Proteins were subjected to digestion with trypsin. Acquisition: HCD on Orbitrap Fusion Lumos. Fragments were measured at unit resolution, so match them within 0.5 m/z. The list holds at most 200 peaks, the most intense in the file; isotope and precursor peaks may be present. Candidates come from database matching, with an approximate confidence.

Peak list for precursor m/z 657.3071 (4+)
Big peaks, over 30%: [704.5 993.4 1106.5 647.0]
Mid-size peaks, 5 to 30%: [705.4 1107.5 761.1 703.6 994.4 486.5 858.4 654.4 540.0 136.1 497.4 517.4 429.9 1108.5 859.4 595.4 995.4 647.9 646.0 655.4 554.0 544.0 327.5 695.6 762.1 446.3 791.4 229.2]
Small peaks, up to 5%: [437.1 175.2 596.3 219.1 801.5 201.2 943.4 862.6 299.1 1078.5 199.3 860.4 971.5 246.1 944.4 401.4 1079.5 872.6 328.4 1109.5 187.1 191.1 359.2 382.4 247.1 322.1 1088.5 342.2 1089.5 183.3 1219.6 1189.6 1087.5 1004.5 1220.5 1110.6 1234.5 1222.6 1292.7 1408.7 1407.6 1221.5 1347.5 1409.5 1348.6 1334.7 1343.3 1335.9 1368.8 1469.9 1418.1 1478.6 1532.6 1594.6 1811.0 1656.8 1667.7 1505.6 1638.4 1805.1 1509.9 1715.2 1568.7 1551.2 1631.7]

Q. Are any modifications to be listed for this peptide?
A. Negative.

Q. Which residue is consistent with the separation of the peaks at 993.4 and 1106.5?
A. The residue matching the gap of 113.1 is leucine or isoleucine (L/I), residue mass 113.1.

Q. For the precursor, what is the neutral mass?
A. First m/z − 1.00728, then × 4: 2625.199 Da.

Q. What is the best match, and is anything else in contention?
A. {"YYIHDVSDLIDCCDLGFHASLAR": "almost certain, 99%"}

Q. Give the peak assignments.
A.
175.2 y1 +R
246.1 y2 +A
359.2 y3 +L
446.3 y4 +S
517.4 y5 +A
654.4 y6 +H
801.5 y7 +F
401.4 y7 2+
858.4 y8 +G
429.9 y8 2+
971.5 y9 +L
486.5 y9 2+
544.0 y10 2+ +D
595.4 y11 2+ +C
647.0 y12 2+ +C
1407.6 y13 +D
704.5 y13 2+
761.1 y14 2+ +I
646.0 y18 3+
791.4 b6
993.4 b8 +SD
497.4 b8 2+
1106.5 b9 +L
554.0 b9 2+
229.2 y2-NH3
299.1 a2
1078.5 a9
136.1 immonium Y
655.4 y6 13C
859.4 y8 13C
994.4 b8 13C
1107.5 b9 13C

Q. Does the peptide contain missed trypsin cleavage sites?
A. None were missed.